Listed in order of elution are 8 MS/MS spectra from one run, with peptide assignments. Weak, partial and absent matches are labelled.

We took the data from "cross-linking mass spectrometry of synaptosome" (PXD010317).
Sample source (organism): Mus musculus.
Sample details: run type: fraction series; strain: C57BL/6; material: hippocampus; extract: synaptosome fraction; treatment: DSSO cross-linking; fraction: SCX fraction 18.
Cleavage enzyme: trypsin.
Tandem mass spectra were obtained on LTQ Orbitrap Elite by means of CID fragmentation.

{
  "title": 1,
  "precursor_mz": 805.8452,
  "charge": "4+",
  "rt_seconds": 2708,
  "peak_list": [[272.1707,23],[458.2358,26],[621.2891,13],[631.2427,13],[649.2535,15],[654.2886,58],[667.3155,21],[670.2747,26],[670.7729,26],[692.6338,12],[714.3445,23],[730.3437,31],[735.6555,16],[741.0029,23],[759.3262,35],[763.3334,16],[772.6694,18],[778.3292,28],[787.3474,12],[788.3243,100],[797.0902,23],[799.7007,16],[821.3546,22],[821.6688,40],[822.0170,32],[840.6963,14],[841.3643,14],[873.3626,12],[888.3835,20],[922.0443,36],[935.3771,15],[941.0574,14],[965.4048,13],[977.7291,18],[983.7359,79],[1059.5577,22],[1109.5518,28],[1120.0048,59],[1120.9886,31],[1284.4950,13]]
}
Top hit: QPVHRGPGDEEQEEETQEQEEGDEGEPR, 0.60
Assigned peaks:
b26^3+	983.7359
y7	759.3262
b13^2+	730.3437
b20^3+	778.3292
y4	458.2358
y2	272.1707
b21^3+	821.3546
y8	888.3835
b17-NH3^2+	965.4048
b18^3+	692.6338

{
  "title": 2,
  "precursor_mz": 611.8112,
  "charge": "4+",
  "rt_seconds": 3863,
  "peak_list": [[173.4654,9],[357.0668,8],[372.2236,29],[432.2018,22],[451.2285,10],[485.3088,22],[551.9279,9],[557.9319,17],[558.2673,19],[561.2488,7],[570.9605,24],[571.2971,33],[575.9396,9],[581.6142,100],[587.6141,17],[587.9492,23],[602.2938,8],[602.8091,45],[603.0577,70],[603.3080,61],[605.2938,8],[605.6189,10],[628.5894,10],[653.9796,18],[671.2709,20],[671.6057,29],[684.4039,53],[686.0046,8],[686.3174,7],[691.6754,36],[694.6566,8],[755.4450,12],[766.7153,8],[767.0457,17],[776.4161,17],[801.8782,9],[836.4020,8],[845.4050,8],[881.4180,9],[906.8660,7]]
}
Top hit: GARPGPGLHDNAIDSGSSAAQLPQK, 0.90
Theoretical neutral mass: 2443.2204 Da
Precursor error: -1.9 ppm
Backbone bonds with an ion: 6 of 24
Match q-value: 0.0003
Taxon: Mus musculus
Residues whose order the peaks leave open: G1-S17, A20-Q21, P23-Q24
Assigned peaks:
y6	684.4039
b22^3+	691.6754
y3	372.2236
b19^3+ M+1	587.9492
y4	485.3088
b21^3+	653.9796
b24^3+ M+1	767.0457
b19^3+	587.6141
y7	755.4450
b17^2+	801.8782
b18^2+	845.4050
b18-H2O^2+	836.4020
b24^3+	766.7153

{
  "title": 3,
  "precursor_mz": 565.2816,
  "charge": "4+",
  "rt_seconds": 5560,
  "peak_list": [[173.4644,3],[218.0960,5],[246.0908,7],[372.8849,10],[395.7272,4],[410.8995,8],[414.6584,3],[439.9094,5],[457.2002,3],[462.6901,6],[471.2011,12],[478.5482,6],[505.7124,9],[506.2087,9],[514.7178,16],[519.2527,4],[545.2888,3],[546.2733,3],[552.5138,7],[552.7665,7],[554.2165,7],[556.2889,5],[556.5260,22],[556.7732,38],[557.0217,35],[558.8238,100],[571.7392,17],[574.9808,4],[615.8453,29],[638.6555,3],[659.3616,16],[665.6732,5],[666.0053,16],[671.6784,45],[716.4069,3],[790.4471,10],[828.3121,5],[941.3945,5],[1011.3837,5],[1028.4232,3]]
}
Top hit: NMVHC(cam)ADLSNPTKPLELYR, 0.90
Theoretical neutral mass: 2257.0984 Da
Precursor error: -0.5 ppm
Backbone bonds with an ion: 7 of 18
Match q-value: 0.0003
Taxon: Mus musculus
Residues whose order the peaks leave open: N1-M2, H4-D7, P11-K13, P14-R19
Assigned peaks:
y9^2+	558.8238
y17^3+	671.6784
y10^2+	615.8453
b10^2+	571.7392
y11^2+	659.3616
b9^2+	514.7178
b8^2+	471.2011
y9^3+	372.8849
y6	790.4471
b9-NH3^2+	506.2087
b9-H2O^2+	505.7124
y10^3+	410.8995
b2	246.0908
b8-NH3^2+	462.6901
b8	941.3945
y11^3+	439.9094
b7	828.3121
a2	218.0960
y6^2+	395.7272
b7^2+	414.6584
y16^3+	638.6555
b9	1028.4232

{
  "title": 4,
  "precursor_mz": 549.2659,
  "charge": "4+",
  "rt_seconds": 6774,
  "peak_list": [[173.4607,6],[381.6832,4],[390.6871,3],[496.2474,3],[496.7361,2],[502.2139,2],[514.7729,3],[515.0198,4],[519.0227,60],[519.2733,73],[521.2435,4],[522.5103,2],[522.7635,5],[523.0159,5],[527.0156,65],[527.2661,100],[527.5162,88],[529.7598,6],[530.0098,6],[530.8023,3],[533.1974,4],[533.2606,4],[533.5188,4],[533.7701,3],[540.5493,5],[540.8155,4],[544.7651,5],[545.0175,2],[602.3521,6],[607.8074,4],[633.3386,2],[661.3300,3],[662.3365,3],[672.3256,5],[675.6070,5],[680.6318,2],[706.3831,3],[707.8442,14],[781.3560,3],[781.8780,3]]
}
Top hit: VREFTM(ox)AEIEHFVDPTEK, 0.60
Assigned peaks:
y12^2+	707.8442
parent-H2O^4+	544.7651
y11^2+	672.3256
y10^2+	607.8074
b6-H2O^2+	381.6832
y13^3+	521.2435
b6^2+	390.6871
y13^2+	781.3560
b5	633.3386
parent-NH3^4+	545.0175

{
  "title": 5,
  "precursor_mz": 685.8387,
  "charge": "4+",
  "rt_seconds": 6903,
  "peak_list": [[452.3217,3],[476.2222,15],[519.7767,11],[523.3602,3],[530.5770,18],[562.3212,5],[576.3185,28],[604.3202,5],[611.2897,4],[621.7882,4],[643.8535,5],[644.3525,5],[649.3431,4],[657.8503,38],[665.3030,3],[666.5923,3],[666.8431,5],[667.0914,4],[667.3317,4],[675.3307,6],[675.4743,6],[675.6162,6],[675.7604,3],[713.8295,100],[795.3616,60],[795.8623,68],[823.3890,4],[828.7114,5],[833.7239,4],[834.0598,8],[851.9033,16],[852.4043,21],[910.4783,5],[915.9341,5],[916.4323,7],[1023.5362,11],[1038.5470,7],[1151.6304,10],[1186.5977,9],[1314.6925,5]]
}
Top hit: KLPIAEEEQIYPWDTC(cam)AAVHDVR, 0.90
Theoretical neutral mass: 2739.3327 Da
Precursor error: -2.5 ppm
Backbone bonds with an ion: 8 of 22
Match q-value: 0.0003
Taxon: Mus musculus
Residues whose order the peaks leave open: K1-L2, P3-I4, W13-R23
Assigned peaks:
y12^2+	713.8295
y13^2+ M+1	795.8623
y13^2+	795.3616
b11^2+	657.8503
b10^2+	576.3185
y14^2+ M+1	852.4043
y13^3+	530.5770
y14^2+	851.9033
y12^3+	476.2222
b9^2+	519.7767
b10	1151.6304
y21^3+ M+1	834.0598
b9	1038.5470
y15^2+ M+1	916.4323
y15^2+	915.9341
b11	1314.6925
y21^3+	833.7239
b11-NH3^2+	649.3431
b5	523.3602
b4	452.3217
y11^2+	665.3030

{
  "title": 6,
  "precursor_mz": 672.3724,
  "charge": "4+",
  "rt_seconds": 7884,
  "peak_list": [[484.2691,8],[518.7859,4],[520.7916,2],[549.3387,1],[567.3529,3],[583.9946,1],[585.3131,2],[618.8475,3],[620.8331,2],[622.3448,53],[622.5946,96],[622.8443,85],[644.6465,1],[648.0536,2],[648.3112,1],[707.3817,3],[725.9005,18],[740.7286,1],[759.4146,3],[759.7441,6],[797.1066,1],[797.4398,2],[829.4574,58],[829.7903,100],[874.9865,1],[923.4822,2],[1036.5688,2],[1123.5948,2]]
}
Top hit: SLPLGVEELGQLPLAEGPC(cam)GRPLRK, 0.90
Theoretical neutral mass: 2685.4636 Da
Precursor error: -1.2 ppm
Backbone bonds with an ion: 10 of 24
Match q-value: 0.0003
Taxon: Mus musculus
Residues whose order the peaks leave open: S1-L2, G5-V6, E7-L9, G10-Q11, P13-L14, G17-K25
Assigned peaks:
y23^3+ M+1	829.7903
y23^4+ M+1	622.5946
y23^4+ M+2	622.8443
y23^3+	829.4574
y23^4+	622.3448
y13^2+	725.9005
y13^3+	484.2691
y21^3+ M+1	759.7441
y19^3+	707.3817
y21^3+	759.4146
b6	567.3529
y9^2+	520.7916
y22^3+ M+1	797.4398
y10^2+	585.3131
b11	1123.5948
y11^2+	620.8331
b6-H2O	549.3387
y22^3+	797.1066
y16^2+	874.9865

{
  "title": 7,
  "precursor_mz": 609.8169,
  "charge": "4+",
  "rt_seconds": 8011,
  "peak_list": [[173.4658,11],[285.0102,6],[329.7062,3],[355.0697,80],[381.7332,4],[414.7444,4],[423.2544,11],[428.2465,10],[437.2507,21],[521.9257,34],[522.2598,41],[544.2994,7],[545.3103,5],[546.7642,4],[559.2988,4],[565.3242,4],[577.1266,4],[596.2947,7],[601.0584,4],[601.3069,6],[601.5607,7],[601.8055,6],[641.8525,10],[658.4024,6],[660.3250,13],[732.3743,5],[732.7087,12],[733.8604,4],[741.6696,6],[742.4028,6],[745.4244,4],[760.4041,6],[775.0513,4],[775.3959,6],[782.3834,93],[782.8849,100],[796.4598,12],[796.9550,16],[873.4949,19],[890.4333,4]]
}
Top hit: IQRFLSQPFQVAEVFTGHM(ox)GK, 0.99
Theoretical neutral mass: 2435.2420 Da
Precursor error: -1.4 ppm
Backbone bonds with an ion: 8 of 20
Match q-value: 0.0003
Taxon: Mus musculus
Residues whose order the peaks leave open: R3-L5, S6-Q7, A12-K21
Assigned peaks:
y14^2+ M+1	782.8849
y14^2+	782.3834
y14^3+ M+1	522.2598
y14^3+	521.9257
b7^2+	437.2507
b7	873.4949
y12^2+	660.3250
y19^3+ M+1	732.7087
b7-H2O^2+	428.2465
y11^2+	596.2947
b5	658.4024
y19^3+	732.3743
y13^2+	733.8604
y10^2+	546.7642
y20^3+	775.0513
b5^2+	329.7062

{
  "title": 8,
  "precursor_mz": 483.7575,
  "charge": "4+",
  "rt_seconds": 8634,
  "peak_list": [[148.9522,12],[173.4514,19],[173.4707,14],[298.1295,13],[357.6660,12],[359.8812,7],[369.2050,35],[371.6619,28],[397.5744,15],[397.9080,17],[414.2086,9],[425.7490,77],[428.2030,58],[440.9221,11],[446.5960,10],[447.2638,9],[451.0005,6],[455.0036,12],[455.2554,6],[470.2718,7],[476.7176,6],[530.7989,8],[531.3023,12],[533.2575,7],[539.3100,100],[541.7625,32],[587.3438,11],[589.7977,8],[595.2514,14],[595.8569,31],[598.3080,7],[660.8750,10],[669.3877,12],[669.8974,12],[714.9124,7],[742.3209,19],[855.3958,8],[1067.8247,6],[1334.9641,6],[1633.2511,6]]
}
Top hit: DPHSSAFLNLIGYVSRR, 0.90
Theoretical neutral mass: 1931.0013 Da
Precursor error: -0.2 ppm
Backbone bonds with an ion: 7 of 16
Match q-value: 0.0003
Taxon: Mus musculus
Residues whose order the peaks leave open: P2-S5, N9-L10, G12-R17
Assigned peaks:
y9^2+	539.3100
y7^2+	425.7490
b8^2+	428.2030
y6^2+	369.2050
b10^2+	541.7625
y10^2+	595.8569
b7^2+	371.6619
b7	742.3209
y10^3+ M+1	397.9080
y10^3+	397.5744
b6	595.2514
b6^2+	298.1295
y16^4+	455.0036
y11^2+	669.3877
y10-NH3^2+	587.3438
y11^3+	446.5960
y11-NH3^2+	660.8750
internal LIGY	447.2638
b8	855.3958
y9-NH3^2+	530.7989
b11-NH3^2+	589.7977
b11^2+	598.3080
b10-NH3^2+	533.2575
y12^3+	470.2718
y9^3+	359.8812
y16^4+ M+1	455.2554
b9-NH3^2+	476.7176